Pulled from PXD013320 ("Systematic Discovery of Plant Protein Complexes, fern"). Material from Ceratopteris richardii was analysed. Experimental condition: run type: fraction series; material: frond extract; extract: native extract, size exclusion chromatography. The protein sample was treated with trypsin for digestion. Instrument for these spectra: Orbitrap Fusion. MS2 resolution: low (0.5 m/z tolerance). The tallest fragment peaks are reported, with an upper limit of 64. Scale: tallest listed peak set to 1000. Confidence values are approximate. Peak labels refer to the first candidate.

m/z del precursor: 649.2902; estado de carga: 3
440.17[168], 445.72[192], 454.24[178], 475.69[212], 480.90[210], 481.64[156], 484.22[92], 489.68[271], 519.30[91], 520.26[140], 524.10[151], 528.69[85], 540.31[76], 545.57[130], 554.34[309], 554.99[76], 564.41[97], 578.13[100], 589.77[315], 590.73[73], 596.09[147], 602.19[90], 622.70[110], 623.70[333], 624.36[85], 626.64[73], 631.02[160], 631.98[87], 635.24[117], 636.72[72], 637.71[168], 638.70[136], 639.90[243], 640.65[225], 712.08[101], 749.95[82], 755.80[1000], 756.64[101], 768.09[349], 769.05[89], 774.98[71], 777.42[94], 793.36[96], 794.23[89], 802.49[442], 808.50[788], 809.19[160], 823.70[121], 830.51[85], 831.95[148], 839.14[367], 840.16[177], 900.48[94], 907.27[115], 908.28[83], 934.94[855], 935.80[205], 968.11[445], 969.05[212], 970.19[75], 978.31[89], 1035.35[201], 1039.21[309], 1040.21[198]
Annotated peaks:
524.10 → y4
768.09 → y6 +DE
839.14 → y7 +A
968.11 → y8 +E
1039.21 → y9 +A
520.26 → y9^2+
640.65 → y11^2+ +QL
823.70 → y14^2+ +DHN
907.27 → b7
454.24 → b7^2+
978.31 → b8 +A
489.68 → b8^2+
554.34 → b9^2+ +E
589.77 → b10^2+ +A
900.48 → b15^2+
769.05 → y6 isotope
840.16 → y7 isotope
908.28 → b7 isotope
969.05 → y8 isotope
1040.21 → y9 isotope
Match: WLDHNQLAEADEFDDK
How sure: 0.99
Modifications: none
Calculated monoisotopic mass: 1944.8490 Da
Mass error: -0.1 ppm
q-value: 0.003
Residues the ladder does not order: W1-L2, D3-N5, Q6-L7, D11-E12, F13-D15